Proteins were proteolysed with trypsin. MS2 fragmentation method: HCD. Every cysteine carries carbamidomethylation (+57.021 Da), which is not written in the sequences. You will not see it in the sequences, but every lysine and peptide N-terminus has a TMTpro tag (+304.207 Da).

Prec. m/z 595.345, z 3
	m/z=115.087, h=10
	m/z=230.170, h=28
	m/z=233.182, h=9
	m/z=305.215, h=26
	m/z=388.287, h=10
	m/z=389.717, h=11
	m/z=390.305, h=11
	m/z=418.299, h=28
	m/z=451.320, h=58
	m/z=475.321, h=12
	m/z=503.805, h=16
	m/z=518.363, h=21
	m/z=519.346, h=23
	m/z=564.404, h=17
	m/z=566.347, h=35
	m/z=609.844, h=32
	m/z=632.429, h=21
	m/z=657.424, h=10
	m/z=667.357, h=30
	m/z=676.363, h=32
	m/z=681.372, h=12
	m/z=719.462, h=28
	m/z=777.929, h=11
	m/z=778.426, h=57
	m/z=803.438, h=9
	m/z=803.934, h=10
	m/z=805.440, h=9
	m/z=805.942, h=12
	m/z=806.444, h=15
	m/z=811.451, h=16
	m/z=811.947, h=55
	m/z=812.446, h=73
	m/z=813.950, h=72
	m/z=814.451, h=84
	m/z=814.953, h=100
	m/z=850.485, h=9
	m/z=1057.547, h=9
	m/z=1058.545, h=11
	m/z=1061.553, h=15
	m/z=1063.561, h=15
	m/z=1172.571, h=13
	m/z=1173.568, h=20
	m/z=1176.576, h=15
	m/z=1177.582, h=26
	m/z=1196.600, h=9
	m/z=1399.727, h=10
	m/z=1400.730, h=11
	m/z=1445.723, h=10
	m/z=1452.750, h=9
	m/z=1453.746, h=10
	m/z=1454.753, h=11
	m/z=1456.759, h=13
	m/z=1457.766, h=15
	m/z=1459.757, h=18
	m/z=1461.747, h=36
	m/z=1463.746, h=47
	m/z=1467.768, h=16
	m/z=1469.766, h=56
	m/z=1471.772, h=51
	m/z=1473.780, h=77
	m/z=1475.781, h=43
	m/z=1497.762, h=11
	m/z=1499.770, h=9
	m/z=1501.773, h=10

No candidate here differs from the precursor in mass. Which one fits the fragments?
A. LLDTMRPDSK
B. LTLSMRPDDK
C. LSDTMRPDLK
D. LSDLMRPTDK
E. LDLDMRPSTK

B; LTLSMRPDDK. Matching b and y ions: 3 for A, 12 for B, 4 for C, 5 for D and 3 for E.

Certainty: high, 99%
Peaks accounted for: 451.320 y1+, 566.347 y2+, 681.372 y3+, 778.426 y4+, 389.717 y4++, 418.299 b1+, 519.346 b2+, 632.429 b3+, 719.462 b4+, 503.805 b6++, 609.844 b8++, 667.357 b9++, 390.305 a1+, 305.215 tag ion